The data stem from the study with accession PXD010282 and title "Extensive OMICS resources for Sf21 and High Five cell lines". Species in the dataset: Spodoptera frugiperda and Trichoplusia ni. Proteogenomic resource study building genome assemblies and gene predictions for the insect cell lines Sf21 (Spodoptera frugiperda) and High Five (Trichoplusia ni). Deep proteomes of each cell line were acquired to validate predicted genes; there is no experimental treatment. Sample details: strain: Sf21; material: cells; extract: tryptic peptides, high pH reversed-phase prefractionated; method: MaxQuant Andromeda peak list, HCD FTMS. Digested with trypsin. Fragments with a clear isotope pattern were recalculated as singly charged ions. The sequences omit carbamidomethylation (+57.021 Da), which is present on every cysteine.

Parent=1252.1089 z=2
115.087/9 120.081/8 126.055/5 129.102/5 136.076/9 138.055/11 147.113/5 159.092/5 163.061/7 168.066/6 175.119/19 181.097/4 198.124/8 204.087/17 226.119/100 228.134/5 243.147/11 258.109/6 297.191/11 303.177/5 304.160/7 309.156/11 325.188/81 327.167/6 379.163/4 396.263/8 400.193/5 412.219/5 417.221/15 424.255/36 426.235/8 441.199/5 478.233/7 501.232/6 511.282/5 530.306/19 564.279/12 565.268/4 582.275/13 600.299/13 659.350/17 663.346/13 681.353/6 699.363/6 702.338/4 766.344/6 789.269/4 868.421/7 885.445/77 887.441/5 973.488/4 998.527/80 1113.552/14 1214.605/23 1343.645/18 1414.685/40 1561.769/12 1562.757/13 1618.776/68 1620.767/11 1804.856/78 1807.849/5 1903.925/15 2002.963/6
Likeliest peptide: SSTPQVVWGFAETDLPEEINQR, probability 99%
Formula: C110H167N29O38
Monoisotopic mass: 2502.2027 Da
Error: +0.2 ppm
Share of listed intensity explained: 77%
Backbone bonds with an ion: 16 of 21
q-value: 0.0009
Neutral mass: 2502.203 Da
Interpreted peaks: F immonium = 120.081, W immonium = 159.092, y(1) = 175.119, int(PQ-CO) = 198.124, int(PQ) = 226.119, int(QV) = 228.134, b(3)-H2O = 258.109, y(2) = 303.177, int(TPQ-H2O) = 309.156, int(PQV) = 325.188, int(TPQ) = 327.167, y(3)-NH3 = 400.193, y(3) = 417.221, int(PQVV) = 424.255, int(TPQV) = 426.235, b(5) = 501.232, y(4) = 530.306, b(6) = 600.299, y(5) = 659.350, b(7)-H2O = 681.353, b(7) = 699.363, b(8)-NH3 = 868.421, b(8) = 885.445, y(8) = 998.527, y(9) = 1113.552, y(10) = 1214.605, y(11) = 1343.645, y(12) = 1414.685, y(13) = 1561.769, b(15) = 1618.776, y(15) = 1804.856, y(16) = 1903.925